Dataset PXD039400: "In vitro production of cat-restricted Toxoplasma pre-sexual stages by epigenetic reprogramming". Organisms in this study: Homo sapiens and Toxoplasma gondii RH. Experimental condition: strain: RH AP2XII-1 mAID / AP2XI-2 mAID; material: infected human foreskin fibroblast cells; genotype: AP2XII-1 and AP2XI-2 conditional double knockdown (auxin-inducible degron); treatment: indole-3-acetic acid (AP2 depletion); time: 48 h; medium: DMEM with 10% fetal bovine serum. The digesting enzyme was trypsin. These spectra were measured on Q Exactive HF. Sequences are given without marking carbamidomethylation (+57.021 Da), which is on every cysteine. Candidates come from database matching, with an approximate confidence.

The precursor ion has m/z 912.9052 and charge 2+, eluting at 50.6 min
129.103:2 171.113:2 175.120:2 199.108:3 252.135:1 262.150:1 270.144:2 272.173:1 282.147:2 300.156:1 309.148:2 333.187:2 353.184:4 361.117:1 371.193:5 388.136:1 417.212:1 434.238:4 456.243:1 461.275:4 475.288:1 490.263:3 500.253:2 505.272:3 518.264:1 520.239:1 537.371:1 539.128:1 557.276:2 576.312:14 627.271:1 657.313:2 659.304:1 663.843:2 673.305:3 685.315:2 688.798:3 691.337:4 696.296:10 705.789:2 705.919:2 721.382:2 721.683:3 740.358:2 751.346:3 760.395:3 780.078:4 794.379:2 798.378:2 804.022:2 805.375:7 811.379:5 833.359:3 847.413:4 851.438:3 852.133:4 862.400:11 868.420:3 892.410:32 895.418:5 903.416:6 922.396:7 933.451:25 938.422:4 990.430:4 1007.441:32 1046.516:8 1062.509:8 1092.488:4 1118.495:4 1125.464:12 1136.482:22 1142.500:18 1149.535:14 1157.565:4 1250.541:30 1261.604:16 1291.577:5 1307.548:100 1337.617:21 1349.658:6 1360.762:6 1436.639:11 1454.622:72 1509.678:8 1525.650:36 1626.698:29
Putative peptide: TPTAFGNEDSNDAATASR
Posterior probability: 0.99
PTMs: none
Calculated monoisotopic mass: 1823.7922 Da
Precursor error: +2.0 ppm
Share of listed intensity explained: 59%
Cleavages seen: 16 of 17
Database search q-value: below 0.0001
Protein's organism: Toxoplasma gondii
Precursor neutral mass: 1823.796 Da
Order taken from the database: T1-P2
Ion assignments: 171.113 [a(2)]; 175.120 [y(1)]; 199.108 [b(2)]; 252.135 [int(PTA-18)]; 262.150 [y(2)]; 270.144 [int(PTA)]; 282.147 [b(3)-18]; 300.156 [b(3)]; 333.187 [y(3)]; 353.184 [b(4)-18]; 371.193 [b(4)]; 417.212 [y(4)-17]; 434.238 [y(4)]; 490.263 [a(5)]; 500.253 [b(5)-18]; 505.272 [y(5)]; 518.264 [b(5)]; 557.276 [b(6)-18]; 576.312 [y(6)]; 691.337 [y(7)]; 805.375 [y(8)]; 892.410 [y(9)]; 990.430 [y(10)-17]; 1007.441 [y(10)]; 1136.482 [y(11)]; 1250.541 [y(12)]; 1307.548 [y(13)]; 1454.622 [y(14)]; 1525.650 [y(15)]; 1626.698 [y(16)]